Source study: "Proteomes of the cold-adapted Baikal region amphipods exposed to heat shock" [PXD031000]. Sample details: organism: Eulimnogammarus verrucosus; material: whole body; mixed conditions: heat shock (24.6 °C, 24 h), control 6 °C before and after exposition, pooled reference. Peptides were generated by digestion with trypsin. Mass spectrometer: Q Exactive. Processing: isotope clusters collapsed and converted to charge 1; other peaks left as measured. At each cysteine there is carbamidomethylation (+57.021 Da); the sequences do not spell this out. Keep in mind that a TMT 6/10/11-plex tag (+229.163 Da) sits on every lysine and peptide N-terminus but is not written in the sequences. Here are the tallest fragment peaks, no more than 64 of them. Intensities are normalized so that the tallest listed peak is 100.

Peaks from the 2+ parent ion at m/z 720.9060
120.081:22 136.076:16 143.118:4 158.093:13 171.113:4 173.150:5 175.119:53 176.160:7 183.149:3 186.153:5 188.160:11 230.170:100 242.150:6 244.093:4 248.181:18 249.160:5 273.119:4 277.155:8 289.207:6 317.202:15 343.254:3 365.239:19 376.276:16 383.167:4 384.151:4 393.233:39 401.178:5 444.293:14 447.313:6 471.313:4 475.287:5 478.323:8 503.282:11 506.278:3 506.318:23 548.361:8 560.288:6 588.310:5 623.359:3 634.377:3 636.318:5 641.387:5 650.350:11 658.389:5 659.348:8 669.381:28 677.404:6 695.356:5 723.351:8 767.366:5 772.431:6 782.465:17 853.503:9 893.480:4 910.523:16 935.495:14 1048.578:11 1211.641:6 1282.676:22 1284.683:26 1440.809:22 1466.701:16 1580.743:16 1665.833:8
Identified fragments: 175.119 is y1, 588.310 is y5, 659.348 is y6, 772.431 is y7, 935.495 is y8, 1048.578 is y9, 393.233 is b1, 506.318 is b2, 669.381 is b3, 782.465 is b4, 853.503 is b5, 910.523 is b6, 158.093 is y1-NH3, 273.119 is y2-NH3, 401.178 is y3-NH3, 365.239 is a1, 478.323 is a2, 641.387 is a3, 1440.809 is p, 242.150 is internal-LAG, 136.076 is Imm-Y, 230.170 is intact tag
Candidate: YIYLAGLQDR [0.99]
Mods: only the fixed ones
Molecular formula: C64[13C]4H106N15[15N]O18
Calculated monoisotopic mass: 1439.7976 Da
Share of listed intensity explained: 55%
Bond coverage: 7 of 9